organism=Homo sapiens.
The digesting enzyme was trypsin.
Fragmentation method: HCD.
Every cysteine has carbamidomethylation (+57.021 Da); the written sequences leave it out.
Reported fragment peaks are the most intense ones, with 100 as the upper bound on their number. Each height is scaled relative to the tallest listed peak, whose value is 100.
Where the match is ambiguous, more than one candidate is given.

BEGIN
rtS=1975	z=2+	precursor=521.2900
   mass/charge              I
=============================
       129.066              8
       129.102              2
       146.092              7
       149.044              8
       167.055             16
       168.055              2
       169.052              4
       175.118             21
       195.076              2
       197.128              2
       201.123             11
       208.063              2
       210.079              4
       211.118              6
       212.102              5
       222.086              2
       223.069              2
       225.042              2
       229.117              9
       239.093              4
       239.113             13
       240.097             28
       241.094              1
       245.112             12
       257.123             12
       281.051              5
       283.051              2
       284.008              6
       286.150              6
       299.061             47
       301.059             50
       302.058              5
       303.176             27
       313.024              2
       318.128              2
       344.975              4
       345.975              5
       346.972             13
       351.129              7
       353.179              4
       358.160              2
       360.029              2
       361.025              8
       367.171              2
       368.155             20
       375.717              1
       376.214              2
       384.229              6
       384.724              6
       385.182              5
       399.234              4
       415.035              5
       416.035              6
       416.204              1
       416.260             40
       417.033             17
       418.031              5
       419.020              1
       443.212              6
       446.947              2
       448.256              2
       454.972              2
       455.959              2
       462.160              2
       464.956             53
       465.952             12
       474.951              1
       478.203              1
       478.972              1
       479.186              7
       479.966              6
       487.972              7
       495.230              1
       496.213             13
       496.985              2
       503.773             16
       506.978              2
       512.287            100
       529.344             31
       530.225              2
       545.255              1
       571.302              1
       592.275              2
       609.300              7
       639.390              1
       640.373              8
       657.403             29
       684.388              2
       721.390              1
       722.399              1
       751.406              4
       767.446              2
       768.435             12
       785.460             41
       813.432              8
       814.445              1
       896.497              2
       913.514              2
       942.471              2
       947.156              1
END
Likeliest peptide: QQQQLLQR - 0.99
Mods: none; Molecular formula: C43H76N16O14; Backbone bonds with an ion: 7 of 7; Source protein: Tumor protein p73 (TP73, O15350); Species: Homo sapiens; Neutral mass: 1040.565 Da
Peak assignments:
  175.12 y1
  239.11 b2-H2O
  240.10 b2-NH3
  257.12 b2
  286.15 y2-NH3
  303.18 y2
  367.17 b3-H2O
  368.16 b3-NH3
  384.72 y6-NH3++
  385.18 b3
  399.23 y3-NH3
  416.26 y3
  495.23 b4-H2O
  496.21 b4-NH3
  512.29 p-H2O++
  529.34 y4
  609.30 b5-NH3
  640.37 y5-NH3
  657.40 y5
  721.39 b6-H2O
  768.44 y6-NH3
  785.46 y6
  896.50 y7-NH3
  913.51 y7